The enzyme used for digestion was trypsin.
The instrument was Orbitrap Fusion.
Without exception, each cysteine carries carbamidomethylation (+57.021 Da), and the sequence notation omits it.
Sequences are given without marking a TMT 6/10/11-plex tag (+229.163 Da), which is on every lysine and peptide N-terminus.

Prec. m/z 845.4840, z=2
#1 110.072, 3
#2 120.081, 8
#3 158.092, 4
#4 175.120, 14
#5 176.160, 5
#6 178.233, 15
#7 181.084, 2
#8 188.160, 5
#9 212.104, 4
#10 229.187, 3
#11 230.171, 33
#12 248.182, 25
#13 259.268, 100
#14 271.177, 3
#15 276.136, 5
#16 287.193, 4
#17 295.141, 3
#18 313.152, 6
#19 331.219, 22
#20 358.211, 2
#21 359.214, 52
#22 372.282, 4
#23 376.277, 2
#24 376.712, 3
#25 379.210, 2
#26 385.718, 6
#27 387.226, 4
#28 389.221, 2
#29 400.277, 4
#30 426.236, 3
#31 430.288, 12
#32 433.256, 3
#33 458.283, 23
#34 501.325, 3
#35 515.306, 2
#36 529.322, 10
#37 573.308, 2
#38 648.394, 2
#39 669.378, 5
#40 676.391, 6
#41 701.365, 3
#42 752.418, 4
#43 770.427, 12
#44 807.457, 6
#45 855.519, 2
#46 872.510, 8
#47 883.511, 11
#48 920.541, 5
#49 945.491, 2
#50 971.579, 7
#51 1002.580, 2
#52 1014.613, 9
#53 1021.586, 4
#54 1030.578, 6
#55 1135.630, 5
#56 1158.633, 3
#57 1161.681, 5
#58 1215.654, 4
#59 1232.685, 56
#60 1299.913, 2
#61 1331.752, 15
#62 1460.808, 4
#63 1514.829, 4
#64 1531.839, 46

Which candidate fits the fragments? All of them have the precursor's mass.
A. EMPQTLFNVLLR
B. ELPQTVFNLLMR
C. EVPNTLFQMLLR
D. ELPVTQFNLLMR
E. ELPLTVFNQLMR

C, peptide EVPNTLFQMLLR. How many b and y ions does each candidate match? 3 for A, 4 for B, 14 for C, 4 for D and 3 for E.

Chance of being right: 99%
Peaks accounted for: [(175.12, "y(1) +R"), (807.46, "y(6)"), (920.54, "y(7) +L"), (1021.59, "y(8) +T"), (1135.63, "y(9) +N"), (1232.69, "y(10) +P"), (1331.75, "y(11) +V"), (359.21, "b(1) +E"), (458.28, "b(2) +V"), (669.38, "b(4) +PN"), (770.43, "b(5) +T"), (883.51, "b(6) +L"), (1030.58, "b(7) +F"), (1158.63, "b(8) +Q"), (158.09, "y(1)-NH3"), (271.18, "y(2)-NH3"), (515.31, "y(4)-NH3"), (1215.65, "y(10)-NH3"), (752.42, "b(5)-H2O"), (331.22, "a(1)"), (430.29, "a(2)"), (855.52, "a(6)"), (1002.58, "a(7)"), (212.10, "int. PN"), (276.14, "int. FQ"), (295.14, "int. PNT-H2O"), (313.15, "int. PNT"), (389.22, "int. LFQ"), (426.24, "int. PNTL"), (573.31, "int. PNTLF"), (701.37, "int. PNTLFQ"), (120.08, "imm F"), (230.17, "whole tag")]
Likely also present: GLEFPVVFVAGLGR (2+, m/z 845.50): b(2) 400.28, b(3) 529.32, b(4) 676.39, b(6) 872.51, b(7) 971.58, y(10) 1014.61, y(11) 1161.68